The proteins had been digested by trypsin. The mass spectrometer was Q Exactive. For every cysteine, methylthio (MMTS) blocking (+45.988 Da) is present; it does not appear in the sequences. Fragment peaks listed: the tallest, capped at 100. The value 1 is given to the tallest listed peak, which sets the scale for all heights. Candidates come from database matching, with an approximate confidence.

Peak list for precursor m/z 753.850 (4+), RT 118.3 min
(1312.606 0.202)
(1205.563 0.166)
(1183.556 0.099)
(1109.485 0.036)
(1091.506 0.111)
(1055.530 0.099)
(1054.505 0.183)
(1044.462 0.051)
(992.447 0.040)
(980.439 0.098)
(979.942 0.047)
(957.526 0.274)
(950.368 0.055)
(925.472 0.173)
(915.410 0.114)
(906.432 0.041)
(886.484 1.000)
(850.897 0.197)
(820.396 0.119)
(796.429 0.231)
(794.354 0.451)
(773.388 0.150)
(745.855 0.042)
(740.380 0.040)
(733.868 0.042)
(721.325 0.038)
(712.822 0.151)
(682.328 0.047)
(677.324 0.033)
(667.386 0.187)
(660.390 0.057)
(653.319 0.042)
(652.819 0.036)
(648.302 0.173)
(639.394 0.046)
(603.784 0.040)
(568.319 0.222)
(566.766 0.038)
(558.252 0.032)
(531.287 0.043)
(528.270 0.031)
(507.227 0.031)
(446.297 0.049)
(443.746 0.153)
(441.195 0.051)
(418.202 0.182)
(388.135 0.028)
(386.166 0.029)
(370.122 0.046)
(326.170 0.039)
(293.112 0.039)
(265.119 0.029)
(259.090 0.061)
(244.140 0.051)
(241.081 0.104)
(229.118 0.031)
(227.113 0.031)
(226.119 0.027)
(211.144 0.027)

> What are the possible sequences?
- SRPLNVEEEEEIYEYSNELRDQDR - near certain

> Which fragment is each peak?
- 211.144: int(PL)
- 227.113: b2-NH3
- 229.118: int(VE)
- 241.081: int(EE-H2O)
- 244.140: b2
- 259.090: int(EE)
- 265.119: int(YE-CO)
- 293.112: int(YE)
- 370.122: int(EEE-H2O)
- 388.135: int(EEE)
- 418.202: y3
- 558.252: y9-NH3(2+)
- 566.766: y9(2+)
- 568.319: b5
- 639.394: a6
- 648.302: y10(2+)
- 667.386: b6
- 712.822: y11(2+)
- 794.354: y12(2+)
- 796.429: b7
- 850.897: y13(2+)
- 915.410: y14(2+)
- 925.472: b8
- 979.942: y15(2+)
- 980.439: y15(2+) 13C
- 1044.462: y16(2+)
- 1054.505: b9
- 1183.556: b10
- 1312.606: b11